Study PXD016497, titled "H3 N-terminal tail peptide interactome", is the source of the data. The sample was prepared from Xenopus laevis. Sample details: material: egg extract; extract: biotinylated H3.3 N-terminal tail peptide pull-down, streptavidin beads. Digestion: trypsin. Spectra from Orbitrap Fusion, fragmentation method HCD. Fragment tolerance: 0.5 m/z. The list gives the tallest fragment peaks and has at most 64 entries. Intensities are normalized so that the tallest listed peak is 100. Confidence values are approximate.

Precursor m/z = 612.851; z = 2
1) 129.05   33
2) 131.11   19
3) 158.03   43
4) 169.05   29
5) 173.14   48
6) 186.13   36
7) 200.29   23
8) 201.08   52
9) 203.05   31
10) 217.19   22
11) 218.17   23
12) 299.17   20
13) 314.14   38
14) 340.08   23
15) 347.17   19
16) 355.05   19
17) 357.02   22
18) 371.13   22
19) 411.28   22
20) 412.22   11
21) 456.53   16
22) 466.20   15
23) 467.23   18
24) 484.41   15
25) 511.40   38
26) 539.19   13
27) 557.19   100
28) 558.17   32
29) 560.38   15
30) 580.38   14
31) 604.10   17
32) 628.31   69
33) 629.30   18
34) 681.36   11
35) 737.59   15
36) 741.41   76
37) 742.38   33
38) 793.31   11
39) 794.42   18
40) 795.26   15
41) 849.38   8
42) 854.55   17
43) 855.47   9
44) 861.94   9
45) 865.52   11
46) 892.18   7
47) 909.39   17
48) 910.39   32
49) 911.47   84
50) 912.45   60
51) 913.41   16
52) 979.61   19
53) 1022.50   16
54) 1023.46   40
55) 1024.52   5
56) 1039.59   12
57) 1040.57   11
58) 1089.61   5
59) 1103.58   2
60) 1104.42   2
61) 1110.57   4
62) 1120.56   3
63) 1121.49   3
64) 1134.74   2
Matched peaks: y2 +AK = 218.17; y3 +E = 347.17; y5 +PI = 557.19; y6 +A = 628.31; y7 +I = 741.41; y8 +I = 854.55; y9 +G = 911.47; y9^2+ = 456.53; y10 +Q = 1039.59; y11 +A = 1110.57; b2 +NA = 186.13; b3 +Q = 314.14; b4 +G = 371.13; y1-18 = 129.05; y2-17 = 201.08; y5-18 = 539.19; b2-17 = 169.05; b5-18 = 466.20; b5-17 = 467.23; a2 = 158.03; parent-18^2+ = 604.10; y5 isotope = 558.17; y6 isotope = 629.30; y7 isotope = 742.38; y8 isotope = 855.47; y9 isotope = 912.45
Rank 1: NAQGIIAPIEAK
Assignment confidence: 0.99
Chemical formula: C54H93N15O17 | Monoisotopic mass: 1223.6874 Da | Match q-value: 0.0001 | Observed mass: 1223.687 Da | Order taken from the database: P8-I9, A11-K12